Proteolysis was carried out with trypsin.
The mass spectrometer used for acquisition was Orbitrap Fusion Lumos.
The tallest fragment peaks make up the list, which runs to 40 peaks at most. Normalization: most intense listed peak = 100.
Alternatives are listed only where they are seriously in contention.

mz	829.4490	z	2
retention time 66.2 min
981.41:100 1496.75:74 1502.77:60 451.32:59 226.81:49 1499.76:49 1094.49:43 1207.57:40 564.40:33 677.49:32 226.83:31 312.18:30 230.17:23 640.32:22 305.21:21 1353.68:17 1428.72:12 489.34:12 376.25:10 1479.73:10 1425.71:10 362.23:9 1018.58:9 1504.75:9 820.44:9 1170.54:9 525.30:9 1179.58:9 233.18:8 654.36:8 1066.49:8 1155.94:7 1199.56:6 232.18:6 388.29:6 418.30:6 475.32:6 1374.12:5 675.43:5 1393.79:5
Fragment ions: 451.32 is y(1), 564.40 is y(2), 677.49 is y(3), 1018.58 is y(6), 362.23 is b(1), 525.30 is b(2), 640.32 is b(3), 981.41 is b(6), 1094.49 is b(7), 1207.57 is b(8), 1066.49 is a(7), 1179.58 is a(8), 820.44 is parent-18^2, 305.21 is whole tag
Proposed sequence: [TMTpro]-GYDD[Dehydrated]EDILK[TMTpro]
Probability: 0.40
Alternative assignments: [TMTpro]-GYDDED[Dehydrated]ILK[TMTpro] 0.30; [TMTpro]-GYDDE[Dehydrated]DILK[TMTpro] 0.15